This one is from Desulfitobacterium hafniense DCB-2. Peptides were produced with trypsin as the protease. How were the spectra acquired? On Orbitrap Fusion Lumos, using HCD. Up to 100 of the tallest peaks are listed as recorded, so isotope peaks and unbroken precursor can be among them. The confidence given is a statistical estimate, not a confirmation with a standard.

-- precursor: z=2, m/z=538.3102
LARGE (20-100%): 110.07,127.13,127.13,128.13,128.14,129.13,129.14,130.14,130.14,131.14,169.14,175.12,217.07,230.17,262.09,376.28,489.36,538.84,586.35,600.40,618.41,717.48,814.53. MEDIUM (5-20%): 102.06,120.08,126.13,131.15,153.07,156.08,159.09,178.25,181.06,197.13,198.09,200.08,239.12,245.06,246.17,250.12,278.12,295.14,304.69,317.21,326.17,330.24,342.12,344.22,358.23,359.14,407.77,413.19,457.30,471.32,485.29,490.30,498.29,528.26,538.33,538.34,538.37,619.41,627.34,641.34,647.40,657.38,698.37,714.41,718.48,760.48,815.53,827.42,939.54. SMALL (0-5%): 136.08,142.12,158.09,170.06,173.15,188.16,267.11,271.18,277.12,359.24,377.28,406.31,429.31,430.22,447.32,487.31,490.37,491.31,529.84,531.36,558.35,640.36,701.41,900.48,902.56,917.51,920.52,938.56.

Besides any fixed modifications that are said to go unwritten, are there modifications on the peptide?
Affirmative: oxidation on M1 and a TMT 6/10/11-plex tag on K7.

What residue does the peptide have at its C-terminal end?
K (lysine).

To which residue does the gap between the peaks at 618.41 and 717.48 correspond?
Here the gap is 99.07, a match for valine (V) with its residue mass of 99.07.

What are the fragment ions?
376.28: y(1) | 489.36: y(2) | 618.41: y(3) | 717.48: y(4) | 359.24: y(4)^2 | 814.53: y(5) | 407.77: y(5)^2 | 262.09: b(2) | 359.14: b(3) | 600.40: y(3)-18 | 198.09: b(2)-64 | 245.06: b(2)-17 | 295.14: b(3)-64 | 342.12: b(3)-17 | 326.17: int(PVE) | 102.06: immonium E | 230.17: whole tag | 126.13: reporter | 127.13: reporter | 127.13: reporter | 128.13: reporter | 128.14: reporter | 129.13: reporter | 129.14: reporter | 130.14: reporter | 130.14: reporter | 131.14: reporter | 131.15: reporter | 377.28: y(1) M+1 | 490.37: y(2) M+1 | 619.41: y(3) M+1 | 718.48: y(4) M+1 | 815.53: y(5) M+1

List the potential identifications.
#1 M(ox)NPVELK(tmt): 0.99

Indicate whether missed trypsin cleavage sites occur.
Zero missed sites.